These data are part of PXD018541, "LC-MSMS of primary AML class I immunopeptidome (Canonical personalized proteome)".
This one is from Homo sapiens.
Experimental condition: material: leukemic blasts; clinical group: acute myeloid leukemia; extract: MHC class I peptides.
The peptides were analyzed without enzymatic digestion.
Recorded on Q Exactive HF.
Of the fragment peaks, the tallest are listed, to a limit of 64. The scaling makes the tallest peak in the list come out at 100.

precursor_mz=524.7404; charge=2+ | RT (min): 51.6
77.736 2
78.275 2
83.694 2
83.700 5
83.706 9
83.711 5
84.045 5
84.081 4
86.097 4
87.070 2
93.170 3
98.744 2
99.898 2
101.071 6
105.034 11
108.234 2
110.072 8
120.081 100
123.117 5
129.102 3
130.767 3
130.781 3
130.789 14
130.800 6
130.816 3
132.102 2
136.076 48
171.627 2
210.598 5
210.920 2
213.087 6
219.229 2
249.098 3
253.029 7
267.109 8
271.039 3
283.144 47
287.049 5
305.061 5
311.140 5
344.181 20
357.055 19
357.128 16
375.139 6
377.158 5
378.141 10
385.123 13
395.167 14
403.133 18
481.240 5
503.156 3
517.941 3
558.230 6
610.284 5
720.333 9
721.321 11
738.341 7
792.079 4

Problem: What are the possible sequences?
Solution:
#1 FYQEHPDL (99%)

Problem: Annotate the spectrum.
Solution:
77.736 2 ?
78.275 2 ?
83.694 2 ?
83.700 5 ?
83.706 9 ?
83.711 5 ?
84.045 5 immonium E-H2O
84.081 4 ?
86.097 4 immonium L/I
87.070 2 ?
93.170 3 ?
98.744 2 ?
99.898 2 ?
101.071 6 immonium Q
105.034 11 ?
108.234 2 ?
110.072 8 immonium H
120.081 100 immonium F
123.117 5 ?
129.102 3 ?
130.767 3 ?
130.781 3 ?
130.789 14 ?
130.800 6 ?
130.816 3 ?
132.102 2 y1
136.076 48 immonium Y
171.627 2 ?
210.598 5 ?
210.920 2 ?
213.087 6 PD internal
219.229 2 ?
249.098 3 EH-H2O internal
253.029 7 ?
267.109 8 EH internal
271.039 3 ?
283.144 47 a2
287.049 5 ?
305.061 5 ?
311.140 5 b2
344.181 20 y3
357.055 19 ?
357.128 16 ?
375.139 6 ?
377.158 5 QEH-H2O internal
378.141 10 ?
385.123 13 ?
395.167 14 QEH internal
403.133 18 ?
481.240 5 y4
503.156 3 ?
517.941 3 ?
558.230 6 YQEH internal
610.284 5 y5
720.333 9 y6-H2O
721.321 11 y6-NH3
738.341 7 y6
792.079 4 ?

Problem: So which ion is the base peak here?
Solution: The signal at m/z 120.081 corresponds to immonium F, namely the immonium ion of phenylalanine.

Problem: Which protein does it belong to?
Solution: Probable ATP-dependent RNA helicase DDX5 (DDX5, P17844), residues 58 to 65.

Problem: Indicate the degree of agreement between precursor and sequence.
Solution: A theoretical m/z of 524.7404 puts the error at +0.1 ppm.